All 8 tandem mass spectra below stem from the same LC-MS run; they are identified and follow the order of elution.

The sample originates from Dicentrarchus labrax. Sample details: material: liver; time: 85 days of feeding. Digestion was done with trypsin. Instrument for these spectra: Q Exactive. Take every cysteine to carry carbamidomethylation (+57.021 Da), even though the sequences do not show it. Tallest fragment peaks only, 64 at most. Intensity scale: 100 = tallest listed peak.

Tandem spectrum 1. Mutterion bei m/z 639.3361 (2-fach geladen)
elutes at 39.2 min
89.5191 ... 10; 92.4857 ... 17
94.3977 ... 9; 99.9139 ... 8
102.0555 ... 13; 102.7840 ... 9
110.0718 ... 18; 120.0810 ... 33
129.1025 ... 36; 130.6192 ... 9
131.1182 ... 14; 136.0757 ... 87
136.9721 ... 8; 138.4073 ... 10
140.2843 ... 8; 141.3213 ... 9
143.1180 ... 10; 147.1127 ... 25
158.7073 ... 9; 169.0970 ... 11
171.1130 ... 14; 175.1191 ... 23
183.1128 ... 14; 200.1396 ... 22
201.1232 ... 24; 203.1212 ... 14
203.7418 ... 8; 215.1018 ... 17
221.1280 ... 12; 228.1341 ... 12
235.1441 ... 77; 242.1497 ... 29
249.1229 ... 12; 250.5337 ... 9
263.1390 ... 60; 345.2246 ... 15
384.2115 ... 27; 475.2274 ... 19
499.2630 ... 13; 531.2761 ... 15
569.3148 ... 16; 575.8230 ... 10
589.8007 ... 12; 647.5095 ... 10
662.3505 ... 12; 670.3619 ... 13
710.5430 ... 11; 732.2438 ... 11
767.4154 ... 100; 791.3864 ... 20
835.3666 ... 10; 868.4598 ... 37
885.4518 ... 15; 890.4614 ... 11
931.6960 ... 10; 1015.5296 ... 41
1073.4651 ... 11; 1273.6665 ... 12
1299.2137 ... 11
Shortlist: {"VYFTPTHSGLR": 0.99}
Assigned peaks:
- 175.12: y1+
- 345.22: y3+
- 569.31: y5+
- 670.36: y6+
- 767.42: y7+
- 384.21: y7++
- 868.46: y8+
- 1015.53: y9+
- 589.80: y10++
- 263.14: b2+
- 499.26: y9-H2O++
- 235.14: a2+
- 143.12: internal-GL-CO
- 171.11: internal-GL
- 221.13: internal-FT-CO
- 249.12: internal-FT
- 110.07: Imm-H
- 120.08: Imm-F
- 136.08: Imm-Y

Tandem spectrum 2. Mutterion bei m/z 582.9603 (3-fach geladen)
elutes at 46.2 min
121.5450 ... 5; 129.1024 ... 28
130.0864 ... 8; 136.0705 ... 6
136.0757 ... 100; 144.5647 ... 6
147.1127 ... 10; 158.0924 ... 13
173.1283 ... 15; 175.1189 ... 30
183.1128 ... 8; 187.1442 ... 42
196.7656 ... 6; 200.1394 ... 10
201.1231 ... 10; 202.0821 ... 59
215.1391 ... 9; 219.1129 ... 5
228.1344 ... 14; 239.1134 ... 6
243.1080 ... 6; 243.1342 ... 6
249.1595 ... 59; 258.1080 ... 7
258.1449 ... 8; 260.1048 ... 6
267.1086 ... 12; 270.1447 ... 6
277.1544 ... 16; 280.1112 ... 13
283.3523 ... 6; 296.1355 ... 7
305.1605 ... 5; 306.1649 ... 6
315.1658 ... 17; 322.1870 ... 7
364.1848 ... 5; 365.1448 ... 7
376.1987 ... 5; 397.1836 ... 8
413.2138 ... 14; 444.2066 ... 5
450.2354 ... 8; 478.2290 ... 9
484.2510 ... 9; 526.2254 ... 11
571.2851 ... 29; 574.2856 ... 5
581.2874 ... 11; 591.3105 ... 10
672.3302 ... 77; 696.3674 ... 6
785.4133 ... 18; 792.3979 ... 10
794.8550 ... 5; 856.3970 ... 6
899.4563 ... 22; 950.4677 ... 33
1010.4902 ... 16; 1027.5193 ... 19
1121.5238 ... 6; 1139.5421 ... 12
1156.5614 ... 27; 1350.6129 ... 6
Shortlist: {"IYSNIEQNITSAHEK": 0.99}
Assigned peaks:
- 147.11: y1+
- 413.21: y3+
- 484.25: y4+
- 571.29: y5+
- 672.33: y6+
- 785.41: y7+
- 899.46: y8+
- 450.24: y8++
- 1027.52: y9+
- 1156.56: y10+
- 277.15: b2+
- 364.18: b3+
- 478.23: b4+
- 591.31: b5+
- 129.10: y1-H2O+
- 130.09: y1-NH3+
- 258.14: y2-H2O+
- 1010.49: y9-NH3+
- 574.29: b5-NH3+
- 249.16: a2+
- 187.14: internal-IT-CO
- 200.14: internal-NI-CO
- 202.08: internal-SN
- 215.14: internal-IT
- 228.13: internal-NI
- 239.11: internal-HE-CO
- 243.11: internal-QN
- 243.13: internal-IE
- 258.11: internal-EQ
- 267.11: internal-HE
- 296.14: internal-SAH
- 315.17: internal-SNI
- 365.14: internal-YSN
- 397.18: internal-TSAH
- 444.21: internal-SNIE
- 136.08: Imm-Y

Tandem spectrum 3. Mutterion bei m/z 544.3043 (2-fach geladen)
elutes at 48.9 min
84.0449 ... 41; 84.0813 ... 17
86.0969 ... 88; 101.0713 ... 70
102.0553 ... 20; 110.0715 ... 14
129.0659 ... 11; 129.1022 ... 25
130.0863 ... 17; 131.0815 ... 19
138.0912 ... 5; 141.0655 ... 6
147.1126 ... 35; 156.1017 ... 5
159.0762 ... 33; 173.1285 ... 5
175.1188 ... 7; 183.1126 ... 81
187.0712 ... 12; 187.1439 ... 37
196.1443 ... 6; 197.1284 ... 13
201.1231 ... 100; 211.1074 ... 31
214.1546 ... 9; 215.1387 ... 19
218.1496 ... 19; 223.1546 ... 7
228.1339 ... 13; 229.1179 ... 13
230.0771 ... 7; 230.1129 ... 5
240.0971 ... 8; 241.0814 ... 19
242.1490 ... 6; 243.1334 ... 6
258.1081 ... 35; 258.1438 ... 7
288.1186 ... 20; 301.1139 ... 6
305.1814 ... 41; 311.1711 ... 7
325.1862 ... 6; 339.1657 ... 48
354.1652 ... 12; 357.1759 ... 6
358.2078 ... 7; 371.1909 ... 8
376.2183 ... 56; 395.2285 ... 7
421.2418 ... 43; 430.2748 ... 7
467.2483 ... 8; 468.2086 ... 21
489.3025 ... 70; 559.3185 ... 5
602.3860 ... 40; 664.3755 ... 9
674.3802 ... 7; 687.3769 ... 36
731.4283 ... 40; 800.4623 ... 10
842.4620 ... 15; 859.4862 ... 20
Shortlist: {"EVQEILASAK": 0.99}
Assigned peaks:
- 147.11: y1+
- 218.15: y2+
- 305.18: y3+
- 376.22: y4+
- 489.30: y5+
- 602.39: y6+
- 731.43: y7+
- 859.49: y8+
- 229.12: b2+
- 357.18: b3+
- 129.10: y1-H2O+
- 130.09: y1-NH3+
- 358.21: y4-H2O+
- 842.46: y8-NH3+
- 421.24: y8-H2O++
- 211.11: b2-H2O+
- 339.17: b3-H2O+
- 468.21: b4-H2O+
- 102.06: a1+
- 201.12: a2+
- 131.08: internal-AS-CO
- 141.07: internal-AS-H2O
- 159.08: internal-AS
- 215.14: internal-EI-CO
- 228.13: internal-VQ
- 230.11: internal-ASA
- 240.10: internal-QE-H2O
- 243.13: internal-EI
- 258.11: internal-QE
- 371.19: internal-QEI
- 84.04: Imm-E-H2O
- 84.08: Imm-K-NH3
- 86.10: Imm-L/I
- 101.07: Imm-Q

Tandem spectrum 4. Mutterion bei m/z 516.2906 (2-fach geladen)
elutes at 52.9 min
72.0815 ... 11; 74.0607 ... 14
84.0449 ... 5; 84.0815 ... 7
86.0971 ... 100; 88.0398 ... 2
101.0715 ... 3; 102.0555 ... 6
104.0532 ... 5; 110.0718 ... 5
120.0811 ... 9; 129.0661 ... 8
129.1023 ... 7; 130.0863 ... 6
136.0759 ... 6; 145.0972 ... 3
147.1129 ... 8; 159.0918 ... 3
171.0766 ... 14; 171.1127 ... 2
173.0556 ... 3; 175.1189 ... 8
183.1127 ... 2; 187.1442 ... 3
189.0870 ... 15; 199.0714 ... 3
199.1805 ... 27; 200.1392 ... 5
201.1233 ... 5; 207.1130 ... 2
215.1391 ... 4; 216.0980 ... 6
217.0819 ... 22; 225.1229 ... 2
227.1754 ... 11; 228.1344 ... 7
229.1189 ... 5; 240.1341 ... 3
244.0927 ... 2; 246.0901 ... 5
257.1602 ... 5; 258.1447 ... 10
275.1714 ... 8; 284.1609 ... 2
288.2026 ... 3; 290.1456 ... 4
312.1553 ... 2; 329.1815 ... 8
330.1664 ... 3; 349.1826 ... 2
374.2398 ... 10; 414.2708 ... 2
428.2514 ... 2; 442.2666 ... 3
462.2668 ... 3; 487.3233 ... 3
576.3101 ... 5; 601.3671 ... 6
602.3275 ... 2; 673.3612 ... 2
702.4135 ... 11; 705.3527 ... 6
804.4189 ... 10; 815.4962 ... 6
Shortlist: {"TDLTNIVQK": 0.99}
Assigned peaks:
- 147.11: y1+
- 275.17: y2+
- 374.24: y3+
- 487.32: y4+
- 601.37: y5+
- 702.41: y6+
- 815.50: y7+
- 217.08: b2+
- 330.17: b3+
- 129.10: y1-H2O+
- 130.09: y1-NH3+
- 257.16: y2-H2O+
- 258.14: y2-NH3+
- 199.07: b2-H2O+
- 312.16: b3-H2O+
- 74.06: a1+
- 189.09: a2+
- 187.14: internal-LT-CO
- 200.14: internal-NI-CO
- 201.12: internal-DL-CO
- 215.14: internal-LT
- 216.10: internal-TN
- 228.13: internal-NI
- 229.12: internal-DL
- 329.18: internal-LTN
- 428.25: internal-TNIV
- 442.27: internal-LTNI
- 72.08: Imm-V
- 84.04: Imm-Q-NH3
- 84.08: Imm-K-NH3
- 86.10: Imm-L/I
- 88.04: Imm-D
- 101.07: Imm-Q
Probable co-eluting peptide: LIVENLSSR, 2+, precursor 515.80. Ions: y1+ 175.12, b2+ 227.18, y3+ 349.18, y4+ 462.27, y5+ 576.31, y6+ 705.35, y7+ 804.42

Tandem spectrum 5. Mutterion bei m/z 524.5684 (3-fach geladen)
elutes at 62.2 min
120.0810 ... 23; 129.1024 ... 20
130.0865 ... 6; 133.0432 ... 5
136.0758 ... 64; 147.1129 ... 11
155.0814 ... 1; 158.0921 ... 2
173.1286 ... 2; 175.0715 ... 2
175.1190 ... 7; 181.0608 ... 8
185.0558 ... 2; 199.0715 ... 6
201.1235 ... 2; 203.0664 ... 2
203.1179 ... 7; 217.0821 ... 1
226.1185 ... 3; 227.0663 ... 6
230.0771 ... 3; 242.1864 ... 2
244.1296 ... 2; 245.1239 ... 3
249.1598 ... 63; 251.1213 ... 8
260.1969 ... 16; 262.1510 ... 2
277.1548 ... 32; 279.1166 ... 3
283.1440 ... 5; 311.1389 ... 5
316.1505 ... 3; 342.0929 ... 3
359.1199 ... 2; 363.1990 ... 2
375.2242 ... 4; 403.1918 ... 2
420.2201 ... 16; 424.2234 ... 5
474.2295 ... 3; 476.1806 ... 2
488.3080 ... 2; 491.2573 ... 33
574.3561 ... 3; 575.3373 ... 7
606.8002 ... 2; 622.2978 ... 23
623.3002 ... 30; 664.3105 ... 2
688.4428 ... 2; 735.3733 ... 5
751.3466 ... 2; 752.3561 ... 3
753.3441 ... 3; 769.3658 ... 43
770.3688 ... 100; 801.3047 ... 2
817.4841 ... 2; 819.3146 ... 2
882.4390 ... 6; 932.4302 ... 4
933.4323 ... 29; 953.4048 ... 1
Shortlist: {"EDDSDKFCSLDLK": 0.90}
Assigned peaks:
- 147.11: y1+
- 260.20: y2+
- 375.22: y3+
- 488.31: y4+
- 575.34: y5+
- 735.37: y6+
- 882.44: y7+
- 606.80: y10++
- 664.31: y11++
- 129.10: y1-H2O+
- 130.09: y1-NH3+
- 242.19: y2-H2O+
- 227.07: b2-H2O+
- 342.09: b3-H2O+
- 819.31: b7-H2O+
- 217.08: a2+
- 120.08: Imm-F
- 133.04: Imm-C(cam)
Probable co-eluting peptide: IYFMAGTSR, 2+, precursor 523.26. Ions: y1+ 175.12, y2+ 262.15, b2+ 277.15, y3+ 363.20, y4+ 420.22, b3+ 424.22, y5+ 491.26, y6+ 622.30, y7+ 769.37, y8+ 932.43

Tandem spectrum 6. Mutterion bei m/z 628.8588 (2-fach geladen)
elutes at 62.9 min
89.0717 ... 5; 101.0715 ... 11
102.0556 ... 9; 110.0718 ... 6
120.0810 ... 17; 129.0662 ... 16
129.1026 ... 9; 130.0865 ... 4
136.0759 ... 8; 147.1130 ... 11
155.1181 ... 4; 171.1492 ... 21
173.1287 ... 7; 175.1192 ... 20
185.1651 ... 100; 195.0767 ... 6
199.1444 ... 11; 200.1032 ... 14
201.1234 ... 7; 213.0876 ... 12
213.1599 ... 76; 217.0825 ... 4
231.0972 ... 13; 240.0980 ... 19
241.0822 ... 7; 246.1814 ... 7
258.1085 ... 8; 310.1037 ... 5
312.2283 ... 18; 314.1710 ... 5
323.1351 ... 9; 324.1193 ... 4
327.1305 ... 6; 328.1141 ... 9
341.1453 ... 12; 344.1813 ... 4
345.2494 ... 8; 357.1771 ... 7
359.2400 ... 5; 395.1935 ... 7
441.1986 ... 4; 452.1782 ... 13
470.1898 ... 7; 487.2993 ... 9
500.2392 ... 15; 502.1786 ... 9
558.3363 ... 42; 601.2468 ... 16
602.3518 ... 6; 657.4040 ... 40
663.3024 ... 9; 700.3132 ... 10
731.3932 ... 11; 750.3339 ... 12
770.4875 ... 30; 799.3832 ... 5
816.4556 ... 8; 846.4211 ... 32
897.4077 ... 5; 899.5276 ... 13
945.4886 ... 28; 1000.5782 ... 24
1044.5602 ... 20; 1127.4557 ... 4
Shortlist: {"LVVVDEQEVVK": 0.99}
Assigned peaks:
- 147.11: y1+
- 246.18: y2+
- 345.25: y3+
- 602.35: y5+
- 731.39: y6+
- 846.42: y7+
- 945.49: y8+
- 1044.56: y9+
- 213.16: b2+
- 312.23: b3+
- 129.10: y1-H2O+
- 130.09: y1-NH3+
- 185.17: a2+
- 314.17: internal-VVD
- 357.18: internal-QEV
- 502.18: internal-DEQE
- 101.07: Imm-Q
- 102.06: Imm-E
Probable co-eluting peptide: EQTELVAQALR, 2+, precursor 629.34. Ions: y1+ 175.12, b2+ 258.11, y3+ 359.24, y4+ 487.30, y5+ 558.34, y6+ 657.40, y7+ 770.49, y8+ 899.53, y9+ 1000.58

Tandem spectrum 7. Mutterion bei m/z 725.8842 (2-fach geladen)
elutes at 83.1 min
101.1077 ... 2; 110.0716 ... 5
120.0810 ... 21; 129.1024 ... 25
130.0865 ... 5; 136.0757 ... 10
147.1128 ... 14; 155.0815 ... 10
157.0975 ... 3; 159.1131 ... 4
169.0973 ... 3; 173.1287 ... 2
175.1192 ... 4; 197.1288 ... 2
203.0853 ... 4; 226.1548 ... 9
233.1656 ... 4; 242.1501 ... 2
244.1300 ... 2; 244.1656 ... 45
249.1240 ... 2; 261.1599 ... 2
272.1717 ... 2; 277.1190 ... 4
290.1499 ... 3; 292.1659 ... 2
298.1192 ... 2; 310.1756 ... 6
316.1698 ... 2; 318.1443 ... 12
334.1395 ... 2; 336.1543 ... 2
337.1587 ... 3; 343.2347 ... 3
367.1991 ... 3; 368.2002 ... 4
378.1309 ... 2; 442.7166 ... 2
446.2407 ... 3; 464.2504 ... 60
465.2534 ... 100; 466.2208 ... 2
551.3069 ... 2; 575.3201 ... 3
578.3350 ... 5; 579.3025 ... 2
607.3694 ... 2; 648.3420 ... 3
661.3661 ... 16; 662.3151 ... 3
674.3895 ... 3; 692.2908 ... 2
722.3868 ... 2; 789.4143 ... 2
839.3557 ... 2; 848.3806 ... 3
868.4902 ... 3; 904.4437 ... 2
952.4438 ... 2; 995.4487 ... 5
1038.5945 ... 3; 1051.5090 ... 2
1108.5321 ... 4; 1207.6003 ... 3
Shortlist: {"GVFDDKGEFIVPK": 0.99}
Assigned peaks:
- 147.11: y1+
- 244.17: y2+
- 343.23: y3+
- 157.10: b2+
- 662.32: b6+
- 848.38: b8+
- 995.45: b9+
- 1108.53: b10+
- 1207.60: b11+
- 130.09: y1-NH3+
- 226.15: y2-H2O+
- 129.10: a2+
- 334.14: internal-GEF
- 378.13: internal-FDD
- 101.11: Imm-K
- 120.08: Imm-F

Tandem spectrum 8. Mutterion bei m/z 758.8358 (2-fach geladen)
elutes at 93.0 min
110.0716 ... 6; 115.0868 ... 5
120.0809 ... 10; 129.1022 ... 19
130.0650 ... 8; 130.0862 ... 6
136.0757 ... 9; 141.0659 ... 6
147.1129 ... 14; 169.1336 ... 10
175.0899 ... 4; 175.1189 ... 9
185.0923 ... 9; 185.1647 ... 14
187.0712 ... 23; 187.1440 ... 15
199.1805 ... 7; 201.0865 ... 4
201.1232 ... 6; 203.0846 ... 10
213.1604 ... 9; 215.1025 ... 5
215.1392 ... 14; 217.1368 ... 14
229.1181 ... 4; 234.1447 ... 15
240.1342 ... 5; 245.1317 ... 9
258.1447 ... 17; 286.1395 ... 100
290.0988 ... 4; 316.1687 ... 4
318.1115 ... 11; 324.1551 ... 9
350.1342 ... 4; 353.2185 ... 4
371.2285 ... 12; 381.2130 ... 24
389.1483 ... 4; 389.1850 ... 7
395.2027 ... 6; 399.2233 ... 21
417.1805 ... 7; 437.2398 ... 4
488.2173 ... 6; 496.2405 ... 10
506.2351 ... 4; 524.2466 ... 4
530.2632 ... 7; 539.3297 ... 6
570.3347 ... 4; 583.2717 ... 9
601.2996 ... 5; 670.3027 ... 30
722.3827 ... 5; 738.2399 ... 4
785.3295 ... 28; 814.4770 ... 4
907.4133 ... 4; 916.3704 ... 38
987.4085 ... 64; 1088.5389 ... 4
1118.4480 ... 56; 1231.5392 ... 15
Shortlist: {"ADVIMAMDSSDFSK": 0.99}
Assigned peaks:
- 147.11: y1+
- 234.14: y2+
- 381.21: y3+
- 496.24: y4+
- 583.27: y5+
- 670.30: y6+
- 785.33: y7+
- 916.37: y8+
- 987.41: y9+
- 1118.45: y10+
- 1231.54: y11+
- 187.07: b2+
- 286.14: b3+
- 399.22: b4+
- 530.26: b5+
- 601.30: b6+
- 129.10: y1-H2O+
- 130.09: y1-NH3+
- 258.14: a3+
- 371.23: a4+
- 175.09: internal-MA-CO
- 185.16: internal-VI-CO
- 203.08: internal-MA
- 213.16: internal-VI
- 215.10: internal-DV
- 217.14: internal-IM-CO
- 245.13: internal-IM
- 290.10: internal-DSS
- 316.17: internal-IMA
- 318.11: internal-AMD
- 350.13: internal-SDF
- 120.08: Imm-F